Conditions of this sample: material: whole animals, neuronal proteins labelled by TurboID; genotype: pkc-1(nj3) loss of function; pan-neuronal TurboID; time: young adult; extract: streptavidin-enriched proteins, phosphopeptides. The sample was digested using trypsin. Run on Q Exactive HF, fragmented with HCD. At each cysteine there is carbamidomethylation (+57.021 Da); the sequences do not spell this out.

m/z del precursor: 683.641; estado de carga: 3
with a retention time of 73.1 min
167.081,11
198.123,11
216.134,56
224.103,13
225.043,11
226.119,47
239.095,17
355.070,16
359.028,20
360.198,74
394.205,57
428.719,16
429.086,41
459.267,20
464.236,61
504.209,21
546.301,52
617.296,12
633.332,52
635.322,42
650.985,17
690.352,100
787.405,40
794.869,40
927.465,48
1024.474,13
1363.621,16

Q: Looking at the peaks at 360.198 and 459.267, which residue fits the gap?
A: For a gap of 99.069, the match is valine (V), with residue mass 99.068.

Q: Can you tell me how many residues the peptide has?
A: 20 residues.

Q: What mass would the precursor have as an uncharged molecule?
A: The calculation (m/z − 1.00728) × 3 returns 2047.901 Da.

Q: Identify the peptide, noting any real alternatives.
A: FSKPQYDSAAS[Phospho]PGSSVAGGR
Certainty: 0.99

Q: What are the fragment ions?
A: y(8) at 690.352, y(4) at 360.198, y(11)-H3PO4++ at 464.236, y(9)++ at 394.205, int SK at 216.134, y(6) at 546.301, y(7) at 633.332, y(11)-H3PO4 at 927.465, int PQ at 226.119, y(9) at 787.405, y(17)-H3PO4++ at 794.869, int PQYD at 504.209, y(5) at 459.267, precursor-H3PO4+++ at 650.985, y(15)-H3PO4 at 1363.621, y(10)-H3PO4++ at 428.719, b(9) at 1024.474, int PQ-CO at 198.123

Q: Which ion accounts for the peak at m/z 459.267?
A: The peak at m/z 459.267 is y(5): the last 5 residues (VAGGR), charge 1+.

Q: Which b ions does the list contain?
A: b9.